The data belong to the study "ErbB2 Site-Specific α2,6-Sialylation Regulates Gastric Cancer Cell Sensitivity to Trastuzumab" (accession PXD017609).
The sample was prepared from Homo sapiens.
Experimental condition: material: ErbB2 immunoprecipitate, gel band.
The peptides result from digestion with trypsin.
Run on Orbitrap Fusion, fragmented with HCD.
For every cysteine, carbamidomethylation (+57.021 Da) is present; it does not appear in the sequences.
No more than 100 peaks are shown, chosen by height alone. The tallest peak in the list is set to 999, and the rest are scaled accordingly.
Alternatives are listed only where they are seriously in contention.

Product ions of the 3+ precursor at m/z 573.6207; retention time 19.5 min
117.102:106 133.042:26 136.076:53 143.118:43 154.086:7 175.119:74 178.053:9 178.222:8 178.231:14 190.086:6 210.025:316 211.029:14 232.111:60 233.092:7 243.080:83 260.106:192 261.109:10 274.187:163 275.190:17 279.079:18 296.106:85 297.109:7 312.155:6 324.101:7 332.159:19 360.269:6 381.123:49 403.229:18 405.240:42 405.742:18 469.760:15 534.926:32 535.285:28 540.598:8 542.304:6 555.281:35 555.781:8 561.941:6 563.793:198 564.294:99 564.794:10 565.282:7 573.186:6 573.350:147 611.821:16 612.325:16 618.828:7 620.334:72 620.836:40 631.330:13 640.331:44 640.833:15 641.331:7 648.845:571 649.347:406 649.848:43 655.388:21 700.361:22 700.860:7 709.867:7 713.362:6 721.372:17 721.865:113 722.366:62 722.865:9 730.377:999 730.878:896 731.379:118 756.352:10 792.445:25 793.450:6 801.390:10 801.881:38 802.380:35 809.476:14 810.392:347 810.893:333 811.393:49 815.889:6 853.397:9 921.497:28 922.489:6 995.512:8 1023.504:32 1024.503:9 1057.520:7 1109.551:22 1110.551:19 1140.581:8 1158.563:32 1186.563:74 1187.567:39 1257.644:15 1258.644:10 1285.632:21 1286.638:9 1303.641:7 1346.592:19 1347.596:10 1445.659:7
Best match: VCYGLGMEHLREVR (0.99)
PTMs: only the fixed ones; Monoisotopic mass: 1717.8392 Da; Mass error: +0.6 ppm; Intensity explained: 82%; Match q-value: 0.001; Observed mass: 1717.840 Da; Order not fixed by the main ion series: H9-R11
Peak identities: 175.119 = y1, 274.187 = y2, 403.229 = y3, 809.476 = y6, 405.240 = y6^2+, 469.760 = y7^2+, 535.285 = y8^2+, 563.793 = y9^2+, 620.334 = y10^2+, 648.845 = y11^2+, 730.377 = y12^2+, 810.392 = y13^2+, 540.598 = y13^3+, 260.106 = b2, 1445.659 = b12, 542.304 = y4-NH3, 655.388 = y5-NH3, 792.445 = y6-NH3, 921.497 = y7-NH3, 1109.551 = y9-NH3, 555.281 = y9-NH3^2+, 611.821 = y10-NH3^2+, 640.331 = y11-NH3^2+, 721.372 = y12-H2O^2+, 721.865 = y12-NH3^2+, 801.390 = y13-H2O^2+, 801.881 = y13-NH3^2+, 232.111 = a2, 296.106 = int. CY-CO, 324.101 = int. CY, 381.123 = int. CYG, 133.042 = Imm-C(cam), 136.076 = Imm-Y, 261.109 = b2 iso1, 275.190 = y2 iso1, 297.109 = int. CY-CO iso1, 405.742 = y6^2+ iso1, 555.781 = y9-NH3^2+ iso1, 564.294 = y9^2+ iso1, 564.794 = y9^2+ iso2, 612.325 = y10-NH3^2+ iso1, 620.836 = y10^2+ iso1, 640.833 = y11-NH3^2+ iso1, 641.331 = y11-NH3^2+ iso2, 649.347 = y11^2+ iso1, 649.848 = y11^2+ iso2, 722.366 = y12-NH3^2+ iso1, 722.865 = y12-NH3^2+ iso2, 730.878 = y12^2+ iso1, 731.379 = y12^2+ iso2, 793.450 = y6-NH3 iso1, 802.380 = y13-NH3^2+ iso1, 810.893 = y13^2+ iso1, 811.393 = y13^2+ iso2, 1110.551 = y9-NH3 iso1